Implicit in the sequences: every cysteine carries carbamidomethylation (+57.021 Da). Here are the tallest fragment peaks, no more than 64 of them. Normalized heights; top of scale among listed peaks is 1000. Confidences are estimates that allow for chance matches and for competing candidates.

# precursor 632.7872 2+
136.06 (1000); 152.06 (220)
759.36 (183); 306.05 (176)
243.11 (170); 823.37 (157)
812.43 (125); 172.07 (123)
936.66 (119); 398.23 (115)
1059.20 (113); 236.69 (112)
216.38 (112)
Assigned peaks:
mz,ion
823.37,y7
172.07,b2 +GN
243.11,b3 +A
Match: GNAAQPAMEM(+15.99)TK, low; GNAAQPAM(+15.99)EMTK, low
The doubt is over which residue is modified.
Species: Cupriavidus metallidurans

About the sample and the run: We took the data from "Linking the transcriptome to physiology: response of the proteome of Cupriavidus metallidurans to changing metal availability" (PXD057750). Sample source (organism): Cupriavidus metallidurans CH34. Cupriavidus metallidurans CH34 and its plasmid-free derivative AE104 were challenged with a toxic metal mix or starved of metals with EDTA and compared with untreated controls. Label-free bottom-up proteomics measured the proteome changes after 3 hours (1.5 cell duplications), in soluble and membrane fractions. Ultrasonication, ultracentrifugation into soluble and membrane fractions, SP3 digestion with trypsin/Lys-C, C18 cleanup; 180 min nanoLC gradient, Orbitrap Exploris 480 with FAIMS, label-free. Sample conditions: medium: Tris-buffered mineral salt medium with sodium gluconate. Digestion enzyme: trypsin. Data were collected with HCD fragmentation on Orbitrap Exploris 480.